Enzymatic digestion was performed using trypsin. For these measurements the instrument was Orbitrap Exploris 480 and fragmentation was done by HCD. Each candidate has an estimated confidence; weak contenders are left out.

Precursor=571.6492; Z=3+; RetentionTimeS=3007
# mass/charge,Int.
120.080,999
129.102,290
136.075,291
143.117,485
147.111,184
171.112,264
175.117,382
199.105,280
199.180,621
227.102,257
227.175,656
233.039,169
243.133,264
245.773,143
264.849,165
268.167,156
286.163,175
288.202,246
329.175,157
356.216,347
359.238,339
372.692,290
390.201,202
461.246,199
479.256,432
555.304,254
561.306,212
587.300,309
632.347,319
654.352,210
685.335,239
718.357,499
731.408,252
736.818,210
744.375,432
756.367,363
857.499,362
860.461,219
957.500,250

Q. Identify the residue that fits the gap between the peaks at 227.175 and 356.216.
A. The residue mass of glutamate (E) is 129.043, which matches the gap of 129.041.

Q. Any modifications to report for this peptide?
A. Yes - oxidation on M11.

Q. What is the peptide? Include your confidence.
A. LLELAPTGSIM(ox)PDALR
Probability correct: 0.99

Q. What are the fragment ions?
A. y1 at 175.117, a2 at 199.180, b2 at 227.175, y5 2+ at 286.163, y2 at 288.202, b3 at 356.216, y3 at 359.238, y11 2+ at 587.300, y6-CH4SO at 654.352, y6 at 718.357

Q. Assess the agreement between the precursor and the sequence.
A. Using the theoretical m/z of 571.6466, one obtains an error of +4.6 ppm.

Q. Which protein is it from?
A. GYF domain-containing protein gyf-1 (gyf-1, Q09237), residues 84 to 99.